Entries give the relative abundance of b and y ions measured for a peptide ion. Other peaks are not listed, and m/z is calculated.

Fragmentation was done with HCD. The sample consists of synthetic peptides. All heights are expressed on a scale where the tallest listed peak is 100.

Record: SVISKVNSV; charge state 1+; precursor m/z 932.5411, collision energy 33
187.108 69% b2
300.192 54% b3
387.224 50% b4
515.319 29% b5
546.325 29% y5
614.387 100% b6
633.357 41% y6
728.430 28% b7
746.441 10% y7
815.462 13% b8

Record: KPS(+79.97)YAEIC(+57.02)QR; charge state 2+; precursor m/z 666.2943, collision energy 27
175.119 7% y1
226.155 100% b2
303.178 8% y2
463.208 13% y3
576.292 19% y4
602.247 22% y9²⁺
705.335 15% y5
756.296 6% b6
776.372 19% y6
869.380 8% b7
939.435 52% y7
1106.434 52% y8

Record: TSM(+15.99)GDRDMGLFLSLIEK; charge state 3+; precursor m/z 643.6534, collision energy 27
147.113 13% y1
189.087 31% b2
276.155 14% y2
336.122 4% b3
351.723 5% y6²⁺
389.239 12% y3
390.153 6% b7²⁺
425.258 22% y7²⁺
455.673 3% b8²⁺
481.800 2% y8²⁺
484.184 13% b9²⁺
502.324 9% y4
510.310 2% y9²⁺
540.726 21% b10²⁺
575.831 2% y10²⁺
589.356 90% y5
614.260 14% b11²⁺
670.802 7% b12²⁺
702.440 90% y6
711.395 5% y12²⁺
714.318 4% b13²⁺
768.908 5% y13²⁺
779.299 8% b7
797.419 67% y14²⁺
849.508 100% y7
870.937 88% y15²⁺
910.339 6% b8
914.453 26% y16²⁺
962.592 9% y8
967.361 44% b9
1019.614 18% y9
1080.445 45% b10
1227.513 11% b11

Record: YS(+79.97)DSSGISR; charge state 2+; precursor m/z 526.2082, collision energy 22
175.119 13% y1
262.151 68% y2
331.069 63% b2
375.235 11% y3
432.257 65% y4
446.096 15% b3
519.289 59% y5
533.128 10% b4
606.321 70% y6
721.348 100% y7
888.346 71% y8

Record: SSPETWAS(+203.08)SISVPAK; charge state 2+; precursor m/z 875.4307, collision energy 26
147.113 5% y1
175.071 2% b2
315.203 100% y3
401.167 7% b4
414.271 12% y4
501.303 15% y5
502.214 10% b5
614.387 6% y6
688.294 10% b6
701.419 9% y7
759.331 11% b7
991.531 17% y8
1062.568 22% y9
1248.647 15% y10
1349.695 11% y11

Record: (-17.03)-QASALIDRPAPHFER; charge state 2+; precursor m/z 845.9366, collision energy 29
175.119 28% y1
304.162 3% y2
341.146 11% b4
454.230 12% b5
505.270 100% y8²⁺
567.314 3% b6
620.825 9% b12²⁺
685.342 5% y5
694.359 3% b13²⁺
711.386 3% y12²⁺
758.881 4% b14²⁺
838.442 15% b8
853.432 20% y7
1006.532 7% b10
1240.643 3% b12
1387.712 2% b13
1516.754 13% b14

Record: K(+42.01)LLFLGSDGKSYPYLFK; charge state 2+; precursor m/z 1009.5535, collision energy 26
147.113 7% y1
284.197 71% b2
294.181 26% y2
397.281 71% b3
544.349 40% b4
657.433 13% b5
667.381 45% y5
714.455 5% b6
737.882 4% y13²⁺
811.417 21% y14²⁺
830.445 7% y6
867.959 62% y15²⁺
916.514 8% b8
917.477 19% y7
1102.593 31% y9
1217.620 7% y10
1304.652 22% y11
1351.726 18% b12
1361.674 100% y12
1474.758 50% y13
1621.826 31% y14
1734.910 8% y15

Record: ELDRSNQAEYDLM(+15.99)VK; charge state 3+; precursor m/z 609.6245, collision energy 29
147.113 11% y1
243.134 5% b2
246.181 14% y2
392.699 8% y6²⁺
393.217 26% y3
422.201 22% b7²⁺
457.720 9% b8²⁺
506.301 43% y4
514.262 4% b4
522.241 3% b9²⁺
621.328 58% y5
715.337 34% b6
735.356 4% y12²⁺
784.391 100% y6
792.870 26% y13²⁺
843.396 26% b7
913.434 66% y7
914.433 39% b8
984.471 27% y8
1043.475 16% b9

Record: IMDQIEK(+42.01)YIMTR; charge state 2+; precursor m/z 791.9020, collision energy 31
175.119 9% y1
245.132 20% b2
276.167 13% y2
360.159 11% b3
407.207 30% y3
427.234 2% y6²⁺
488.217 17% b4
520.291 19% y4
548.297 2% y8²⁺
601.301 5% b5
683.354 36% y5
853.460 37% y6
982.503 100% y7
1063.513 3% b8
1095.587 46% y8
1223.645 16% y9
1338.672 56% y10
1469.713 8% y11

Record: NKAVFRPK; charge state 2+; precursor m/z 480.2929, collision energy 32
147.113 12% y1
243.145 16% b2
244.166 5% y2
314.182 15% b3
400.267 3% y3
413.251 4% b4
423.271 10% y7²⁺
547.335 22% y4
646.404 57% y5
716.420 2% b6
717.441 100% y6

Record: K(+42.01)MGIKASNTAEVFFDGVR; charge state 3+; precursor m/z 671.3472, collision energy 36
175.119 30% y1
274.187 4% y2
302.153 19% b2
331.209 100% y3
359.175 16% b3
446.236 24% y4
472.259 19% b4
487.260 12% b9²⁺
593.304 50% y5
740.373 93% y6
758.423 4% b7
839.441 48% y7
872.466 16% b8
968.484 57% y8
1039.521 24% y9
1044.551 3% b10
1173.593 11% b11

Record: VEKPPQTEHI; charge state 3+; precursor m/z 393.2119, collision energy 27
132.102 7% y1
229.118 8% b2
269.161 9% y2
362.685 7% y6²⁺
411.211 97% y7²⁺
475.259 35% y8²⁺
499.251 9% y4
539.780 18% y9²⁺
627.310 2% y5
724.362 28% y6
821.415 100% y7
909.468 3% b8

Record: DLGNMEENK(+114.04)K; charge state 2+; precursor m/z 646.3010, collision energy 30
147.113 17% y1
229.118 60% b2
286.140 17% b3
389.251 17% y2
400.183 23% b4
446.713 12% y6²⁺
503.294 29% y3
503.735 15% y7²⁺
531.223 14% b5
532.245 34% y8²⁺
588.788 10% y9²⁺
632.336 45% y4
761.379 88% y5
892.419 63% y6
1006.462 32% y7
1063.484 100% y8